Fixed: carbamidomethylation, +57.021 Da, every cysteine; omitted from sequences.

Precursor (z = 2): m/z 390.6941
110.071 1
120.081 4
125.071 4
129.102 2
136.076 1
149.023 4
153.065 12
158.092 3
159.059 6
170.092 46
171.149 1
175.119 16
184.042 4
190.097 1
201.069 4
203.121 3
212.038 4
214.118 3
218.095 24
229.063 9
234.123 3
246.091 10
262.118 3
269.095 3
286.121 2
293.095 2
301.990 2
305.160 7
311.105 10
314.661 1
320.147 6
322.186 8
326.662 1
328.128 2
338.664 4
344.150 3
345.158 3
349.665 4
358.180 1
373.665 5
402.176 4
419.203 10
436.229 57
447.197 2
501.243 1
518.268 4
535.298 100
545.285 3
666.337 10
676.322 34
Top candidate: NMVNFR (0.99)
Modified residues: none | Monoisotopic mass: 779.3748 Da | Cleavages seen: 5 of 5 | Stretches of unproven order: none
Peak annotations:
* 120.081 = imm F
* 158.092 = y1-NH3
* 175.119 = y1
* 214.118 = VN internal
* 218.095 = a2
* 229.063 = b2-NH3
* 234.123 = NF-CO internal
* 246.091 = b2
* 262.118 = NF internal
* 305.160 = y2-NH3
* 322.186 = y2
* 328.128 = b3-NH3
* 345.158 = b3
* 419.203 = y3-NH3
* 436.229 = y3
* 518.268 = y4-NH3
* 535.298 = y4
* 666.337 = y5

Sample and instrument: Sample from Homo sapiens. Proteolysis: trypsin. MS/MS fragmentation: HCD.